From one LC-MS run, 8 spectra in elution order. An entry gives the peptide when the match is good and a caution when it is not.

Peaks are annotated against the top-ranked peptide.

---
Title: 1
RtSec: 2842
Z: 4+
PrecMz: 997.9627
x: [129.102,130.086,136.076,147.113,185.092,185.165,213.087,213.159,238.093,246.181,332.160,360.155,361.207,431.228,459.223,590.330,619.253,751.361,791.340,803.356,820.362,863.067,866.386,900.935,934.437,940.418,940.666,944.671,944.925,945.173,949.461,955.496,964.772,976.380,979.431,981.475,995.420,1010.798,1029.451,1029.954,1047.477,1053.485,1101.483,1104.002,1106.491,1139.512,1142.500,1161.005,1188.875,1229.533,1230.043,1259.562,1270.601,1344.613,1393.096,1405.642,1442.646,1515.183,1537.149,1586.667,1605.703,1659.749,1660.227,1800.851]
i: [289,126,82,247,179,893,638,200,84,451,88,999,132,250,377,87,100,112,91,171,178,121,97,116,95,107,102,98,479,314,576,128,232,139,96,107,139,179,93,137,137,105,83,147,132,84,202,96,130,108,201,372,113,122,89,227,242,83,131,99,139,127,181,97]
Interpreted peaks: 147.113 [y1 +K], 246.181 [y2 +V], 361.207 [y3 +D], 751.361 [y6 +ENF], 866.386 [y7 +D], 995.420 [y8 +E], 1142.500 [y9 +F], 1270.601 [y10 +K], 1442.646 [y12 +GD], 1605.703 [y13 +Y], 803.356 [y13²⁺], 1161.005 [y21²⁺], 1229.533 [y22²⁺ +H], 1515.183 [y28²⁺], 1106.491 [y30³⁺ +C[Carbamidomethyl]Q], 1139.512 [y31³⁺ +V], 944.671 [y34⁴⁺ +PDF], 213.159 [b2 +VI], 129.102 [y1-H2O], 130.086 [y1-NH3], 185.165 [a2], 360.155 [internal-PDF], 459.223 [internal-PDFV], 619.253 [internal-PDFVC[Carbamidomethyl]], 136.076 [imm(Y)], 944.925 [y34⁴⁺ 13C], 945.173 [y34⁴⁺ 13C2], 1230.043 [y22²⁺ 13C]
Putative peptide: VIPDFVC[Carbamidomethyl]QGGDITKHDGTGGQSIYGDKFEDENFDVK isolated at M+1
Chance of being right: 70%
Not ruled out: VIPDFVC[Carbamidomethyl]Q[Deamidated]GGDITKHDGTGGQSIYGDKFEDENFDVK, probability 15%; VIPDFVC[Carbamidomethyl]QGGDITKHDGTGGQ[Deamidated]SIYGDKFEDENFDVK, probability 10%

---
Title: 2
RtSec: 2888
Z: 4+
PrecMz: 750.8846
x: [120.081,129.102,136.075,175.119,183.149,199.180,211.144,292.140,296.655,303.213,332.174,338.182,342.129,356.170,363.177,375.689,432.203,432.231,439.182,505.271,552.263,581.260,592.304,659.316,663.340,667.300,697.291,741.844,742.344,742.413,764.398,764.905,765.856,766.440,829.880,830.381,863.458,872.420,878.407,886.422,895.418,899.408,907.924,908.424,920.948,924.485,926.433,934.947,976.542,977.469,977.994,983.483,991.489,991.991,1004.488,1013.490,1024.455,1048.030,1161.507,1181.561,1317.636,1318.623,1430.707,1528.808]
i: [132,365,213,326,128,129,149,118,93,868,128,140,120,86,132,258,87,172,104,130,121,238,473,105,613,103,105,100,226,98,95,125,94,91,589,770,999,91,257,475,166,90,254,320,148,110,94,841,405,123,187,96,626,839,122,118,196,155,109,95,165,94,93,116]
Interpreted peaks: 175.119 [y1 +R], 303.213 [y2 +K], 505.271 [y4 +SD], 592.304 [y5 +S], 296.655 [y5²⁺], 663.340 [y6 +A], 332.174 [y6²⁺], 375.689 [y7²⁺ +S], 863.458 [y8 +I], 432.231 [y8²⁺], 976.542 [y9 +I], 764.398 [y14²⁺], 907.924 [b17²⁺], 899.408 [b17-NH3²⁺], 1004.488 [b19-NH3²⁺], 129.102 [a1], 292.140 [internal-PGH], 342.129 [internal-PDE], 356.170 [internal-AFH], 363.177 [internal-PGHA], 439.182 [internal-PDEP], 552.263 [internal-PDEPI], 120.081 [imm(F)], 764.905 [y14²⁺ 13C], 908.424 [b17²⁺ 13C]
Putative peptide: [Carbamyl]-LPGHAGSINEVAFHPDEPIIISASSDKR
Chance of being right: 90%
Not ruled out: none

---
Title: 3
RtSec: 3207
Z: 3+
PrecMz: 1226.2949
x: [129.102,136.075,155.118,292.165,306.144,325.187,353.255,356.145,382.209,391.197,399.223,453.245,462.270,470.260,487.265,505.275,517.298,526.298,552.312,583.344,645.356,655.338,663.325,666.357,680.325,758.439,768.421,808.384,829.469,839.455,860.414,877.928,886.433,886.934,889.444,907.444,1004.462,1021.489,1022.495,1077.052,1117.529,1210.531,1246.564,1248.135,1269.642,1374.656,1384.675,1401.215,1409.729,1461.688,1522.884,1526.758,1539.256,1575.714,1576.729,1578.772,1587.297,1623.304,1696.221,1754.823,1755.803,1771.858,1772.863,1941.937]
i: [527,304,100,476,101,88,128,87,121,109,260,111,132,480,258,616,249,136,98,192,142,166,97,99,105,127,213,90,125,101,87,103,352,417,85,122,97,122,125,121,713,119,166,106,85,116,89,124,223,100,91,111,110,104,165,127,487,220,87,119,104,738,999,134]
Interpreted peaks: 663.325 [y6], 1117.529 [y10], 1246.564 [y11 +E], 1374.656 [y12 +K], 1461.688 [y13 +S], 1575.714 [y14 +N], 1771.858 [y16 +PV], 886.433 [y16²⁺], 1941.937 [y18 +GI], 306.144 [b2 +[Carbamyl]-VY], 505.275 [b4 +KA], 860.414 [b7 +PEE], 1754.823 [y16-NH3], 877.928 [y16-NH3²⁺], 487.265 [b4-H2O], 325.187 [internal-PNI], 356.145 [internal-PEE], 382.209 [internal-NPLG], 453.245 [internal-PNIQ], 526.298 [internal-PVNSK], 552.312 [internal-PNIQV], 655.338 [internal-PVNSKE], 666.357 [internal-PNIQVN], 680.325 [internal-PEEPNI], 136.075 [imm(Y)], 886.934 [y16²⁺ 13C], 1576.729 [y14 13C], 1772.863 [y16 13C]
Putative peptide: [Carbamyl]-VYKAPEEPNIQVNPLGIPVNSKEPEEVATC[Carbamidomethyl]VGR
Chance of being right: 90%
Not ruled out: none

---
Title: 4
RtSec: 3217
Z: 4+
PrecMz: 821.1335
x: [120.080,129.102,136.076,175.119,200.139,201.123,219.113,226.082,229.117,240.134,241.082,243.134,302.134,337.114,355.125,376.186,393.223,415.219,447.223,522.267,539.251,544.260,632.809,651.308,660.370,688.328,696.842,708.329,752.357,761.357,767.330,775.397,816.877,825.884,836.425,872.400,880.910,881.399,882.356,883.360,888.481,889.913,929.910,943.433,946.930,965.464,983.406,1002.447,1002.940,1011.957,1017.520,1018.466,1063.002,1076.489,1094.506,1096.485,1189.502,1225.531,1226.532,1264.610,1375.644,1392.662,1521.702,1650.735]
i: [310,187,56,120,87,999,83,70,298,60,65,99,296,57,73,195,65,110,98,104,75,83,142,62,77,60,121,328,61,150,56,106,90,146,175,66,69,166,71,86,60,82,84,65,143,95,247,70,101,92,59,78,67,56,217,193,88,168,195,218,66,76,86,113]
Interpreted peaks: 175.119 [y1 +R], 393.223 [y3 +FA], 522.267 [y4 +E], 651.308 [y5 +E], 708.329 [y6 +G], 836.425 [y7 +K], 965.464 [y8 +E], 1094.506 [y9 +E], 1264.610 [y11 +GL], 632.809 [y11²⁺], 1392.662 [y12 +Q], 696.842 [y12²⁺], 1521.702 [y13 +E], 761.357 [y13²⁺], 825.884 [y14²⁺ +E], 889.913 [y15²⁺ +Q], 946.930 [y16²⁺ +N], 1018.466 [y26³⁺], 229.117 [b2 +DI], 376.186 [b3 +F], 447.223 [b4 +A], 775.397 [b7 +AKE], 888.481 [b8 +L], 1017.520 [b9 +E], 752.357 [b13²⁺], 880.910 [b15²⁺ +QE], 1076.489 [y9-H2O], 539.251 [y9-NH3²⁺], 1375.644 [y12-NH3], 688.328 [y12-NH3²⁺], 881.399 [y15-NH3²⁺], 1002.447 [y17-H2O²⁺], 1002.940 [y17-NH3²⁺], 201.123 [a2], 816.877 [precursor-NH3⁴⁺], 200.139 [internal-AK], 219.113 [internal-FA], 243.134 [internal-EL], 120.080 [imm(F)]
Putative peptide: DIFAAKELENEENQEEQGLEEKGEEFAR
Chance of being right: 99%
Not ruled out: none

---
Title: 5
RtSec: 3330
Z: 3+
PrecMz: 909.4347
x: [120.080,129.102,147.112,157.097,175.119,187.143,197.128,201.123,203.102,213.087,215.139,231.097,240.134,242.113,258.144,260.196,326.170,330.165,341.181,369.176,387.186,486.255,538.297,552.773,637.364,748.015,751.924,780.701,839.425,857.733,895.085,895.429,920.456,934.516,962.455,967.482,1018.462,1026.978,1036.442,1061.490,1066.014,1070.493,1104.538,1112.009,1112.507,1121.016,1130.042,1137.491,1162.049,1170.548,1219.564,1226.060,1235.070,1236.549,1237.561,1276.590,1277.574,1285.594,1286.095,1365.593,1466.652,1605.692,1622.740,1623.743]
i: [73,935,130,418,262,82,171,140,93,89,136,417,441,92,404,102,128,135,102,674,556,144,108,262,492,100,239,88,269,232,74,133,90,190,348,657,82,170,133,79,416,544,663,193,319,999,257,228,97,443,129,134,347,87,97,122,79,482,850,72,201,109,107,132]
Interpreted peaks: 175.119 [y1 +R], 538.297 [y4 +SLY], 637.364 [y5 +V], 839.425 [y7 +SD], 967.482 [y9 +GA], 1104.538 [y10 +H], 552.773 [y10²⁺], 1219.564 [y11 +D], 962.455 [y17²⁺], 1026.978 [y18²⁺ +E], 1070.493 [y19²⁺ +S], 1121.016 [y20²⁺ +T], 1170.548 [y21²⁺ +V], 780.701 [y21³⁺], 1235.070 [y22²⁺ +E], 1285.594 [y23²⁺ +T], 157.097 [b1 +[Carbamyl]-I], 258.144 [b2 +T], 387.186 [b3 +E], 486.255 [b4 +V], 1622.740 [b14], 1276.590 [b23²⁺], 1018.462 [y18-NH3²⁺], 1061.490 [y19-H2O²⁺], 1112.009 [y20-H2O²⁺], 1112.507 [y20-NH3²⁺], 1226.060 [y22-H2O²⁺], 240.134 [b2-H2O], 369.176 [b3-H2O], 129.102 [a1], 201.123 [internal-VT], 203.102 [internal-TE-CO], 213.087 [internal-TE-H2O], 231.097 [internal-TE], 330.165 [internal-TEV], 120.080 [imm(F)], 1286.095 [y23²⁺ 13C], 1623.743 [b14 13C]
Putative peptide: [Carbamyl]-ITEVTSEGFRGTWDHGASDVSLYR
Chance of being right: 99%
Not ruled out: none

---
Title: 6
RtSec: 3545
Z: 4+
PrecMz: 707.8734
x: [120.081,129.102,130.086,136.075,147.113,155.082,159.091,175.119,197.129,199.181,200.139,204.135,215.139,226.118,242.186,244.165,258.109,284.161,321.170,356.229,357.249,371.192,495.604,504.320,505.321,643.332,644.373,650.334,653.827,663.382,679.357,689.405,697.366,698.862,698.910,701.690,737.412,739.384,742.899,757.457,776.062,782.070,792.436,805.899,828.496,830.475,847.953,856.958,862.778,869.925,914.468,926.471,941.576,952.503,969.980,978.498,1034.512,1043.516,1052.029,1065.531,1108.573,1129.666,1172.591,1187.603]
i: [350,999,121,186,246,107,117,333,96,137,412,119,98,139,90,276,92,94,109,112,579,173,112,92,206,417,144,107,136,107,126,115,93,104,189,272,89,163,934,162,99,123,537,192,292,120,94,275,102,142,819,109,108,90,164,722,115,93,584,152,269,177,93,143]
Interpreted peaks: 175.119 [y1 +R], 643.332 [y10²⁺], 742.899 [y12²⁺ +AK], 495.604 [y12³⁺], 792.436 [y13²⁺ +V], 856.958 [y14²⁺ +E], 914.468 [y15²⁺ +D], 978.498 [y16²⁺ +Q], 1052.029 [y17²⁺ +F], 701.690 [y17³⁺], 1108.573 [y18²⁺ +L], 739.384 [y18³⁺], 782.070 [y19³⁺ +Q], 862.778 [y21³⁺ +LE], 679.357 [y22⁴⁺ +K], 356.229 [b3 +[Carbamyl]-AKL], 698.862 [y11-NH3²⁺], 847.953 [y14-H2O²⁺], 969.980 [y16-NH3²⁺], 1043.516 [y17-NH3²⁺], 226.118 [b2-NH3], 200.139 [internal-AK], 242.186 [internal-KL], 258.109 [internal-EQ], 371.192 [internal-LEQ], 120.081 [imm(F)]
Putative peptide: [Carbamyl]-AKLEQLFQDEVAKAQQLREEQQR
Chance of being right: 98%
Not ruled out: none

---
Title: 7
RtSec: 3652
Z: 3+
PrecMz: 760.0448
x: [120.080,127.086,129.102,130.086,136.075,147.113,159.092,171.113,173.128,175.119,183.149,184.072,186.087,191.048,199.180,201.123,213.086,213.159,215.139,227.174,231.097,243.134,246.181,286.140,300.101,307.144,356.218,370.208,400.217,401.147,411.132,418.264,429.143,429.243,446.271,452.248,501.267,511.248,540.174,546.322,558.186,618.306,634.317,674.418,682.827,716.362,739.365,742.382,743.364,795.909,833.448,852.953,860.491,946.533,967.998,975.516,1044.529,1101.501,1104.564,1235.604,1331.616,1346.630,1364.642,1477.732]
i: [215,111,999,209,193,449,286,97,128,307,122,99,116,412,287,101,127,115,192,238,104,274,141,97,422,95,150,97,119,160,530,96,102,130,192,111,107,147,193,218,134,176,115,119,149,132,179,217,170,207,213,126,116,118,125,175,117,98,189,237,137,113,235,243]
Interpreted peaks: 147.113 [y1 +K], 246.181 [y2 +V], 546.322 [y5 +GDK], 674.418 [y6 +K], 860.491 [y7 +W], 975.516 [y8 +D], 1104.564 [y9 +E], 1235.604 [y10 +M], 618.306 [y10²⁺], 1364.642 [y11 +E], 682.827 [y11²⁺], 1477.732 [y12 +I], 739.365 [y12²⁺], 795.909 [y13²⁺ +L], 1044.529 [y18²⁺], 191.048 [b1 +[Carbamyl]-M[Oxidation]], 129.102 [y1-H2O], 130.086 [y1-NH3], 1346.630 [y11-H2O], 184.072 [b2-CH4SO], 356.218 [internal-ELL], 400.217 [internal-GDKV], 429.243 [internal-KGDK], 159.092 [imm(W)]
Putative peptide: [Carbamyl]-M[Oxidation]GPTELLIEMEDWKGDKVK
Chance of being right: 99%
Not ruled out: none

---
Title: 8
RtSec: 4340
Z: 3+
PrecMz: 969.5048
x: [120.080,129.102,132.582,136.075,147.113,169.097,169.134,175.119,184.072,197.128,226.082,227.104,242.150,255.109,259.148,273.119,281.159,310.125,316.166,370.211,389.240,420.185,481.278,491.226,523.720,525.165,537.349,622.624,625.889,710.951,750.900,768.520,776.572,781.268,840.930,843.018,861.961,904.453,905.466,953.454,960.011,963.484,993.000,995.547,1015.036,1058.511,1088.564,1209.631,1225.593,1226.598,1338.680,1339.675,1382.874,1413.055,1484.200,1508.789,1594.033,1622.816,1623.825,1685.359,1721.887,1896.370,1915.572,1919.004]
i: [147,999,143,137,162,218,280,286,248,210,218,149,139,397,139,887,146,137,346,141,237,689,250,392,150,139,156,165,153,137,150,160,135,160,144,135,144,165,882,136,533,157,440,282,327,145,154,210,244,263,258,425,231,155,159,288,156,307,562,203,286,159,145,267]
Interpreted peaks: 175.119 [y1 +R], 995.547 [y8], 1225.593 [y10 +DD], 1338.680 [y11 +I], 1508.789 [y13 +AV], 1622.816 [y14 +N], 1721.887 [y15 +V], 273.119 [b3 +[Carbamyl]-ASA], 420.185 [b4 +F], 491.226 [b5 +A], 1015.036 [y18-NH3²⁺], 184.072 [b2-H2O], 255.109 [b3-H2O], 1226.598 [b23-H2O²⁺], 963.484 [precursor-H2O³⁺], 481.278 [internal-PVVNA], 120.080 [imm(F)], 136.075 [imm(Y)], 1623.825 [y14 13C]
Putative peptide: [Carbamyl]-ASAFALQEQPVVNAVIDDTTKEVVYR
Chance of being right: 90%
Not ruled out: none

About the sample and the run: Sample origin: Homo sapiens. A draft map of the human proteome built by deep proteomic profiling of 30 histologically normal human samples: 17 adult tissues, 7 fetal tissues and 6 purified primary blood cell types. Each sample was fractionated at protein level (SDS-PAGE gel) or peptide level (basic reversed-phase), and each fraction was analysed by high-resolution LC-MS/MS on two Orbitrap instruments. Sample details: clinical group: histologically normal; time: fetal; material: testis; extract: basic reversed-phase peptide fractionation; method: basic reversed-phase fractionation, LTQ Orbitrap Elite; fraction: 09. Protease used: trypsin. Which fragmentation method? HCD.